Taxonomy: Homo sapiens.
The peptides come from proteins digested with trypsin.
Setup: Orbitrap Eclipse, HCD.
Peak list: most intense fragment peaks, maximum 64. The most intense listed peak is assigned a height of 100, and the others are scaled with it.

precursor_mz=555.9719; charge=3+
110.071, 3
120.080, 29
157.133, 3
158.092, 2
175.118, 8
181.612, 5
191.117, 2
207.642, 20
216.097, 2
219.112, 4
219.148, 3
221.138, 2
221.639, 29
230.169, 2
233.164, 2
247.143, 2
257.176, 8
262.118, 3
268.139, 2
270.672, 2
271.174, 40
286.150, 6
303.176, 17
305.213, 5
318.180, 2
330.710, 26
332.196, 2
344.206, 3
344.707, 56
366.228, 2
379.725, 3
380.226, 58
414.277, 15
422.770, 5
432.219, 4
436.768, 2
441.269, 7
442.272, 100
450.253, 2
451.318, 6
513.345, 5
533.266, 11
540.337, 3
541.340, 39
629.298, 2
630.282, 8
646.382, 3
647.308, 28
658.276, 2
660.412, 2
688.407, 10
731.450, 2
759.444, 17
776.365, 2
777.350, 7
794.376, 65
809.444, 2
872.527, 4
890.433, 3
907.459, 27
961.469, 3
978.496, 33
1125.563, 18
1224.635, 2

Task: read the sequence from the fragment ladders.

From precursor m/z 555.9719 and charge 3+, the neutral mass comes to 1664.894 Da.

In the y series, reading runs from the C-terminus and begins at water plus a proton (19.018):
y1 175.118: +156.100 = R
y2 303.176: +128.058 = Q
y3 432.219: +129.043 = E
y4 533.266: +101.047 = T
y5 647.308: +114.042 = N
y6 794.376: +147.068 = F
y7 907.459: +113.083 = L/I
y8 978.496: +71.037 = A
y9 1125.563: +147.067 = F
y10 1224.635: +99.072 = V
MH+ - last y ion: 441.27 = H with the terminal +304.21

b ladder (N-terminus first), start = proton (1.007):
b1 442.272: +441.265 = H with the terminal +304.21
b2 541.340: +99.068 = V
b3 688.407: +147.067 = F
b4 759.444: +71.037 = A
b5 872.527: +113.083 = L/I

The peptide assignment is [+304.2071]-HVFAIFNTEQR, for which the calculated mass is 1664.896 Da. The masses do not tell L from I, so that choice is not read from the ladders.

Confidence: firm
Peak identities: 110.071 -> imm(H); 120.080 -> imm(F); 158.092 -> y1-NH3; 175.118 -> y1; 191.117 -> int. FA-CO; 216.097 -> int. NT; 219.112 -> int. FA; 219.148 -> int. VF-CO; 221.639 -> b1++; 247.143 -> int. VF; 262.118 -> int. FN; 271.174 -> b2++; 286.150 -> y2-NH3; 303.176 -> y2; 305.213 -> intact tag; 318.180 -> int. VFA; 332.196 -> int. FAI; 344.707 -> b3++; 380.226 -> b4++; 414.277 -> a1; 432.219 -> y3; 436.768 -> b5++; 442.272 -> b1; 513.345 -> a2; 533.266 -> y4; 541.340 -> b2; 629.298 -> y5-H2O; 630.282 -> y5-NH3; 647.308 -> y5; 660.412 -> a3; 688.407 -> b3; 731.450 -> a4; 759.444 -> b4; 776.365 -> y6-H2O; 777.350 -> y6-NH3; 794.376 -> y6; 872.527 -> b5; 890.433 -> y7-NH3; 907.459 -> y7; 961.469 -> y8-NH3; 978.496 -> y8; 1125.563 -> y9; 1224.635 -> y10